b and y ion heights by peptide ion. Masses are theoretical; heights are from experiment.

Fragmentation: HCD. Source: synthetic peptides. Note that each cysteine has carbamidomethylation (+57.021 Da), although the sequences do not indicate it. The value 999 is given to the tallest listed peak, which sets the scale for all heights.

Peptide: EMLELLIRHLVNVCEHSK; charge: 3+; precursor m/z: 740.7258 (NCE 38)
147.113 256 y1
234.145 474 y2
261.090 999 b2
371.204 743 y3
374.174 230 b3
500.246 192 y4
503.217 128 b4
568.318 77 b9^2
611.803 26 y10^2
616.301 26 b5
624.860 13 b10^2
660.277 384 y5
674.394 141 b11^2
689.854 141 y11^2
731.416 90 b12^2
746.396 218 y12^2
759.345 192 y6
802.938 346 y13^2
859.480 487 y14^2
860.966 26 b14^2
873.388 384 y7
924.001 487 y15^2
972.457 295 y8
980.543 500 y16^2
998.570 128 b8
1085.541 115 y9
1135.629 115 b9
1222.600 90 y10
1347.782 115 b11

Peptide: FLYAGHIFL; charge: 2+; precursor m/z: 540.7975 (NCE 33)
132.102 140 y1
261.160 999 b2
279.170 450 y2
345.174 50 b6^2
392.254 40 y3
410.721 30 y7^2
424.223 70 b3
529.313 190 y4
586.335 240 y5
657.372 380 y6
689.341 859 b6
802.425 300 b7
820.435 959 y7
933.519 170 y8
949.493 30 b8

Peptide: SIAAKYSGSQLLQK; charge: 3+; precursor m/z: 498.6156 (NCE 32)
147.113 160 y1
201.123 500 b2
272.160 70 b3
275.171 210 y2
388.255 260 y3
501.340 190 y4
576.325 619 y10^2
611.843 250 y11^2
629.398 70 y5
647.362 939 y12^2
716.430 100 y6
721.388 20 b7
773.452 330 y7
778.409 10 b8
860.484 919 y8
993.500 10 b10
1023.547 999 y9
1151.642 60 y10

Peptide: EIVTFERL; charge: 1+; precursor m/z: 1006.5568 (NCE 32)
243.134 559 b2
288.203 809 y2
342.202 370 b3
417.246 140 y3
443.250 340 b4
564.314 90 y4
590.318 80 b5
665.362 190 y5
719.361 150 b6
764.430 220 y6
875.462 999 b7
877.514 539 y7

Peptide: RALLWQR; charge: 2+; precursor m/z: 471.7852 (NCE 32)
175.119 999 y1
228.146 50 b2
303.178 70 y2
320.700 90 b5^2
341.230 150 b3
384.729 20 b6^2
454.314 809 b4
489.257 210 y3
602.341 210 y4
640.393 599 b5
715.425 350 y5
768.452 380 b6
786.462 709 y6

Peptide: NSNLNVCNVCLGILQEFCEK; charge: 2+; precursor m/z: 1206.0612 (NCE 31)
202.082 789 b2
276.155 100 y2
316.125 609 b3
429.209 490 b4
436.186 659 y3
543.252 250 b5
583.254 709 y4
642.321 919 b6
712.297 519 y5
802.351 90 b7
840.356 480 y6
916.394 80 b8
953.440 949 y7
1015.463 200 b9
1066.524 210 y8
1105.524 80 y18^2
1123.545 999 y9
1236.629 360 y10
1288.577 70 b11
1396.660 849 y11
1495.728 200 y12
1609.771 190 y13
1769.802 410 y14

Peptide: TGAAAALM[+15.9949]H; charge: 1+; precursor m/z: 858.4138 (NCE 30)
156.077 500 y1
301.151 300 b4
303.112 999 y2
372.188 350 b5
416.196 729 y3
443.225 929 b6
487.233 709 y4
556.309 619 b7
558.270 230 y5

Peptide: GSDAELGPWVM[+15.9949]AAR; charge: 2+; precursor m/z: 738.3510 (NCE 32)
145.061 40 b2
175.119 120 y1
246.156 30 y2
260.088 280 b3
317.193 80 y3
331.125 190 b4
423.718 130 y7^2
452.229 60 y8^2
460.167 250 b5
464.229 150 y4
563.297 100 y5
573.251 80 b6
630.273 40 b7
666.324 20 y12^2
749.376 40 y6
846.429 549 y7
903.451 999 y8
1016.535 450 y9
1145.577 190 y10
1216.614 40 y11